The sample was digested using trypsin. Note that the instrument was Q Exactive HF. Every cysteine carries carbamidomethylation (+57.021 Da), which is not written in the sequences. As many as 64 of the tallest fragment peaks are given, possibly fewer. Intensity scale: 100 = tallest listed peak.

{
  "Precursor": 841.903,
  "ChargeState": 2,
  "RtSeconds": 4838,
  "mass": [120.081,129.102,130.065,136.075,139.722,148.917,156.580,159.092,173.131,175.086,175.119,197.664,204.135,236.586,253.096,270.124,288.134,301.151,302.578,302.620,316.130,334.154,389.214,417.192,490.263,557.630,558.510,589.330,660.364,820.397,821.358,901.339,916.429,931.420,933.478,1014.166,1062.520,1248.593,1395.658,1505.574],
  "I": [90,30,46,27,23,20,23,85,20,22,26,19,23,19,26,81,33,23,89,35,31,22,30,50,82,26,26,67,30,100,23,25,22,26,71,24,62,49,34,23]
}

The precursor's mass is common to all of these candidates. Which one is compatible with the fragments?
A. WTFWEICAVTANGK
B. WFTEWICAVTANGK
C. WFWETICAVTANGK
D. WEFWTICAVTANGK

Option A, WTFWEICAVTANGK. The b and y ion matches total 11 for A, 9 for B, 8 for C and 8 for D.

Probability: 99%
Ions assigned:
120.081	immonium F
129.102	y1-H2O
159.092	immonium W
204.135	y2
270.124	b2-H2O
288.134	b2
301.151	y3-NH3
316.130	internal WE
334.154	internal FW
389.214	y4
417.192	b3-H2O
490.263	y5
589.330	y6
660.364	y7
820.397	y8
933.478	y9
1062.520	y10
1248.593	y11
1395.658	y12